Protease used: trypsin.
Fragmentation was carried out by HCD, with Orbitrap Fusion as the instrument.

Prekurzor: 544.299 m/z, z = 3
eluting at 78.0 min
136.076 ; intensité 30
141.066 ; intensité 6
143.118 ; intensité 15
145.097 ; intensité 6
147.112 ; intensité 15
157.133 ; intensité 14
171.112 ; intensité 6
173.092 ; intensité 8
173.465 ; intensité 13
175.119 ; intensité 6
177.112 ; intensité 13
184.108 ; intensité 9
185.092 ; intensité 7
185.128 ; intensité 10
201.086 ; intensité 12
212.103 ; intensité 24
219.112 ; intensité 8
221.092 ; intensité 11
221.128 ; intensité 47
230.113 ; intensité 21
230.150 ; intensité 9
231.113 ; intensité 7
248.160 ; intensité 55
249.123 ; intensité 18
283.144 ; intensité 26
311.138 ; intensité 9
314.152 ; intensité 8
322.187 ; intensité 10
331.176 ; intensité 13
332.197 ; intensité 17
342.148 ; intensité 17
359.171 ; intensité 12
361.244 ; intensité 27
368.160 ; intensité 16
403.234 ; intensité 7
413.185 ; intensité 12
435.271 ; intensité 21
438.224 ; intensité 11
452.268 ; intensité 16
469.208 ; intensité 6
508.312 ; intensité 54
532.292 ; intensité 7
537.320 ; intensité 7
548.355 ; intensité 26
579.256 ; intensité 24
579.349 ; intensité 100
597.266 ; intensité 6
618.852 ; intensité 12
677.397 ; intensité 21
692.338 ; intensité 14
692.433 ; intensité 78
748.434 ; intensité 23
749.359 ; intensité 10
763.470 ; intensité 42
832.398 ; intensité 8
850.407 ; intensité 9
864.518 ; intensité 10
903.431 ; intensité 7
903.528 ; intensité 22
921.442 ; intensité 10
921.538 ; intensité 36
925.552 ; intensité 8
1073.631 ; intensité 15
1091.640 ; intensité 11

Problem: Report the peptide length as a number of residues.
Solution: The peptide has 16 residues.

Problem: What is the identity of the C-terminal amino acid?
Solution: The residue is lysine (K).

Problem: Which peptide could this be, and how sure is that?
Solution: GATFYGIGTALAFITK
How sure: 0.99

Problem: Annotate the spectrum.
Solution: 579.349 [y5], 692.433 [y6], 248.160 [y2], 508.312 [y4], 221.128 [TF-CO internal], 763.470 [y7], 921.538 [y9], 136.076 [Y immonium], 361.244 [y3], 283.144 [FY-CO internal], 212.103 [b3-H2O], 579.256 [b6-H2O], 903.528 [y9-H2O], 230.113 [b3], 249.123 [TF internal], 332.197 [LAF internal], 452.268 [y9-H2O++], 368.160 [FYG internal], 1073.631 [y11-H2O], 143.118 [GI-CO internal], 147.112 [y1], 692.338 [b7-H2O], 157.133 [AL-CO internal], 359.171 [b4-H2O], 618.852 [y12-H2O++], 1091.640 [y11], 221.092 [YG internal], 921.442 [b10-H2O], 864.518 [y8], 749.359 [b8-H2O], 185.128 [AL internal], 850.407 [b9-H2O], 311.138 [FY internal], 230.150 [y2-H2O], 173.092 [AT internal], 219.112 [AF internal], 403.234 [ALAF internal], 231.113 [TF-H2O internal], 537.320 [y11-H2O++], 171.112 [GI internal], 469.208 [TFYG internal], 597.266 [b6], 145.097 [AT-CO internal]

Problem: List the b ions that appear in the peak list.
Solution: b3 and b6.

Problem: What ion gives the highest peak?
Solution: The identity of the m/z 579.349 peak is y5: the last 5 residues (AFITK), charge 1+.